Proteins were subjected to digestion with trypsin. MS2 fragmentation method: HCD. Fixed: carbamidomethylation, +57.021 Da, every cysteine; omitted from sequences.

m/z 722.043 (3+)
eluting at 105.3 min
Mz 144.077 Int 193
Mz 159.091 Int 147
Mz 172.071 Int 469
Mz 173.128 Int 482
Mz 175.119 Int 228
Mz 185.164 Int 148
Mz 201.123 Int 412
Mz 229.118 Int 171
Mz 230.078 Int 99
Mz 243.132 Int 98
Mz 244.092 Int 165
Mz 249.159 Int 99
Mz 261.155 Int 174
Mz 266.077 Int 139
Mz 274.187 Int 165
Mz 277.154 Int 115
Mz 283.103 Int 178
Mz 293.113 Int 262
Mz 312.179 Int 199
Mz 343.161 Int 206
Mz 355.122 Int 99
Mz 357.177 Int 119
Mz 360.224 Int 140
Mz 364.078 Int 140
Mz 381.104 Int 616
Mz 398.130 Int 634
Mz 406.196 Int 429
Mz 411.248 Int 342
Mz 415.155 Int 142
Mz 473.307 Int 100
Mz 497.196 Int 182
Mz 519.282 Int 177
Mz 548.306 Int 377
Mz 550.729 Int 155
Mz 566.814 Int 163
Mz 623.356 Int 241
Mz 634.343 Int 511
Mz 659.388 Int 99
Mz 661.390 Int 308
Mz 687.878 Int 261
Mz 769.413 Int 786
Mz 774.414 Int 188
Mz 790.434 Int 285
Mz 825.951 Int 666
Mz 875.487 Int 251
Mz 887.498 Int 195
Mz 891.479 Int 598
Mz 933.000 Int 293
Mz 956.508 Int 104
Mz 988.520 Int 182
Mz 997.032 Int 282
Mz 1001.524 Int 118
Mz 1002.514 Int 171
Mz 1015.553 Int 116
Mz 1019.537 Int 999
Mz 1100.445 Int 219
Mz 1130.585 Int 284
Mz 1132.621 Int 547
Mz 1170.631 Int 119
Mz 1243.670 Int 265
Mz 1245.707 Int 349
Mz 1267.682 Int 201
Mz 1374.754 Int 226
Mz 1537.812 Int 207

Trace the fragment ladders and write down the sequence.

From precursor m/z 722.043 and charge 3+, the neutral mass comes to 2163.107 Da.

Take water plus a proton (19.018) as the start and read the y series from the C-terminus:
y1 175.119: +156.101 = R
y2 274.187: +99.068 = V
y3 411.248: +137.061 = H
y4 548.306: +137.058 = H
y5 661.390: +113.084 = L/I
y6 790.434: +129.044 = E
y7 891.479: +101.045 = T
y8 1019.537: +128.058 = Q
y9 1132.621: +113.084 = L/I
y10 1245.707: +113.086 = L/I
y11 1374.754: +129.047 = E
y12 1537.812: +163.058 = Y
The last y ion falls 626.30 short of MH+, which corresponds to a gap, left open

b ladder from the N-terminus, baseline proton = 1.007:
b(n) 172.071: +171.064 = a gap consistent with G + N
b(n) 415.155: +243.084 = a gap consistent with D + Q, or E + N, or G + W

From b 415.155, y 1537.812 and the neutral mass: 212.15 = a gap consistent with L/I + V

What the steps support is [171.064 Da][243.084 Da][212.15 Da]YELLQTELHHVR; they leave the rest open. L stands for leucine or isoleucine, which have the same mass.

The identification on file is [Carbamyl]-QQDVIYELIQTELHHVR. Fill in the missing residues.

[Carbamyl]-Q weighs 171.064, for the gap of 171.064.
QD weighs 243.086, for the gap of 243.084.
VI weighs 212.152, for the gap of 212.15.
Its calculated mass is 2163.107 Da, and the precursor gives 2163.107.

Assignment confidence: high
Marked peaks: 144.08 is a(1); 172.07 is b(1); 175.12 is y(1); 243.13 is EL internal; 244.09 is QD internal; 249.16 is IY-CO internal; 274.19 is y(2); 277.15 is IY internal; 283.10 is b(2)-NH3; 293.11 is YE internal; 343.16 is QDV internal; 398.13 is b(3)-NH3; 406.20 is IYE internal; 411.25 is y(3); 415.16 is b(3); 497.20 is b(4)-NH3; 519.28 is IYEL internal; 548.31 is y(4); 566.81 is y(9)²⁺; 623.36 is y(10)²⁺; 661.39 is y(5); 687.88 is y(11)²⁺; 769.41 is y(12)²⁺; 790.43 is y(6); 825.95 is y(13)²⁺; 875.49 is y(14)²⁺; 891.48 is y(7); 933.00 is y(15)²⁺; 988.52 is y(16)-NH3²⁺; 997.03 is y(16)²⁺; 1001.52 is y(8)-H2O; 1002.51 is y(8)-NH3; 1019.54 is y(8); 1132.62 is y(9); 1245.71 is y(10); 1374.75 is y(11); 1537.81 is y(12)